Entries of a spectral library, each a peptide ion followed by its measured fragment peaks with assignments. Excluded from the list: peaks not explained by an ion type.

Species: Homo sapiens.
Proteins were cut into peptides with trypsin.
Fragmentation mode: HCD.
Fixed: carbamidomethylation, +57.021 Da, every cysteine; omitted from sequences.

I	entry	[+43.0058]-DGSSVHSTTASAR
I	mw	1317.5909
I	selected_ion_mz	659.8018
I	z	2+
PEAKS
131.045 ... 2.8 <a1>
158.093 ... 2.9 <y1-17>
159.040 ... 5.6 <b1>
175.119 ... 17.7 <y1>
209.140 ... 2.7 <int(VH-28)>
214.083 ... 7.6 <int(GSS-18)>
216.062 ... 9.6 <b2>
225.099 ... 9.9 <int(HS)>
229.129 ... 3.2 <y2-17>
232.093 ... 2.1 <int(GSS)>
237.135 ... 4.8 <int(VH)>
246.157 ... 1.7 <y2>
275.099 ... 6.7 <a3>
285.083 ... 13.3 <b3-18>
303.094 ... 9.2 <b3>
306.157 ... 2.1 <int(SVH-18)>
316.162 ... 4.1 <y3-17>
324.167 ... 2.3 <int(SVH)>
333.189 ... 6.3 <y3>
372.115 ... 31.3 <b4-18>
387.199 ... 1.8 <y4-17>
390.126 ... 5.1 <b4>
404.225 ... 7.5 <y4>
406.704 ... 24.2 <y8-18^2>
415.710 ... 49.0 <y8^2>
456.238 ... 3.9 <y9-18^2>
465.245 ... 5.3 <y9^2>
471.183 ... 6.9 <b5-18>
499.754 ... 1.7 <y10-18^2>
505.274 ... 12.6 <y5>
508.759 ... 6.6 <y10^2>
543.270 ... 2.9 <y11-18^2>
552.275 ... 3.9 <y11^2>
571.780 ... 5.9 <y12-18^2>
580.786 ... 15.9 <y12^2>
588.309 ... 2.4 <y6-18>
598.260 ... 2.0 <a6>
606.321 ... 33.2 <y6>
626.252 ... 5.6 <b6>
650.797 ... 5.8 <precursor-18^2>
651.290 ... 6.6 <precursor-17^2>
675.343 ... 5.8 <y7-18>
676.331 ... 2.3 <y7-17>
693.353 ... 100.0 <y7>
713.285 ... 2.7 <b7>
812.401 ... 9.0 <y8-18>
813.391 ... 5.1 <y8-17>
830.413 ... 93.1 <y8>
897.368 ... 2.0 <b9-18>
929.481 ... 15.6 <y9>
998.501 ... 1.8 <y10-18>
1016.513 ... 13.3 <y10>
1103.548 ... 2.0 <y11>
Probability: 99%

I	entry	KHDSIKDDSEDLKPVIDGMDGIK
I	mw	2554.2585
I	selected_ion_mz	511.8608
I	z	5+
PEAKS
110.072 ... 4.3 <imm(H)>
129.103 ... 43.8 <y1-18>
130.087 ... 8.8 <y1-17>
147.113 ... 18.0 <y1>
169.134 ... 24.5 <int(PV-28)>
197.129 ... 15.2 <int(PV)>
229.118 ... 3.6 <int(DL)>
242.187 ... 3.1 <y2-18>
244.130 ... 100.0 <int(KD)>
253.094 ... 3.5 <int(HD)>
260.197 ... 8.2 <y2>
266.161 ... 6.1 <b2>
304.096 ... 3.2 <int(DGM)>
310.213 ... 3.2 <int(PVI)>
317.219 ... 29.9 <y3>
325.224 ... 3.5 <int(KPV)>
368.172 ... 3.0 <y7^2>
381.189 ... 4.0 <b3>
414.235 ... 3.8 <y4-18>
425.242 ... 4.8 <int(PVID)>
432.246 ... 50.7 <y4>
438.308 ... 2.7 <int(LKPV)>
453.211 ... 2.8 <int(HDSI)>
504.741 ... 4.7 <b9-18^2>
513.747 ... 6.8 <b9^2>
536.936 ... 6.1 <b14^3>
563.290 ... 11.7 <y5>
569.958 ... 54.7 <b15^3>
581.306 ... 5.9 <b5>
586.824 ... 3.2 <y11^2>
607.653 ... 7.4 <b16^3>
620.309 ... 36.5 <y6>
626.776 ... 4.0 <b11-18^2>
635.782 ... 15.2 <b11^2>
683.315 ... 3.8 <b12-18^2>
683.816 ... 4.7 <b12-17^2>
692.323 ... 15.9 <b12^2>
717.325 ... 11.0 <y7-18>
735.335 ... 53.6 <y7>
747.864 ... 2.6 <b13-17^2>
756.371 ... 11.9 <b13^2>
765.396 ... 5.4 <y14^2>
854.427 ... 3.4 <b15^2>
1044.540 ... 4.9 <y10>
1383.636 ... 5.0 <b12>
Probability: 99%